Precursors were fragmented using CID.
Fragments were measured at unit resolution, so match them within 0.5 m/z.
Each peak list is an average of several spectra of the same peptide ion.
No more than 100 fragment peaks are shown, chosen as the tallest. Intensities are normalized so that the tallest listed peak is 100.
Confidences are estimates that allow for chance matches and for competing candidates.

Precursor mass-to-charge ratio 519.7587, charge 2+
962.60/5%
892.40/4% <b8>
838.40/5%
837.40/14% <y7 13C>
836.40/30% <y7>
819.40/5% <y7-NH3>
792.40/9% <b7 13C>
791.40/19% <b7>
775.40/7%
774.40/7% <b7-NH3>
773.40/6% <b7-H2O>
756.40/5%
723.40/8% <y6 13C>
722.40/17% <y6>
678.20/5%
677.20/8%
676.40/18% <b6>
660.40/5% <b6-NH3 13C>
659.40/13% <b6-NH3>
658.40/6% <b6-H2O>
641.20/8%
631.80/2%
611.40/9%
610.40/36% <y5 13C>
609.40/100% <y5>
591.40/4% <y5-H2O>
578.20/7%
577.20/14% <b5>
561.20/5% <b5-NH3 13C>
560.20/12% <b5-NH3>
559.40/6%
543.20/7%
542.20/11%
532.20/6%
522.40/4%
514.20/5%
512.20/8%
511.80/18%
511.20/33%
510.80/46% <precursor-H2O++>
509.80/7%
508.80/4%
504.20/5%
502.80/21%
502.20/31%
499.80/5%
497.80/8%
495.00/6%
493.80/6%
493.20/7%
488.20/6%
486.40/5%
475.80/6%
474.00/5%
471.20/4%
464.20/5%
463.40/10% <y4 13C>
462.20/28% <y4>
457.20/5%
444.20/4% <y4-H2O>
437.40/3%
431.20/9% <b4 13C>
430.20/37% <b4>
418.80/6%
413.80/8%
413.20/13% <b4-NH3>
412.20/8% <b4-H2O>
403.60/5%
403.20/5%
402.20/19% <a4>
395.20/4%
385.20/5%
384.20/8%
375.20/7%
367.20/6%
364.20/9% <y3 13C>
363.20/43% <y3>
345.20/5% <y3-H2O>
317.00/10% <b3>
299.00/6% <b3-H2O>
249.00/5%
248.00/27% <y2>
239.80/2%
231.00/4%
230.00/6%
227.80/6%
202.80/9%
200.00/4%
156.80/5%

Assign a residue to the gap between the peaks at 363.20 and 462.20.
The separation is 99.00, consistent with valine (V) at residue mass 99.07.

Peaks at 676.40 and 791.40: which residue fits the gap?
For a gap of 115.00, the match is aspartate (D), with residue mass 115.03.

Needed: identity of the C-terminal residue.
Lysine [K].

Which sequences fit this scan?
SDNLFVDTK (confidence 99%)

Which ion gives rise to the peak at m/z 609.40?
At m/z 609.40: y5, corresponding to the last 5 residues (FVDTK), charge 1+.

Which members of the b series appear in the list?
b3, b4, b5, b6, b7 and b8.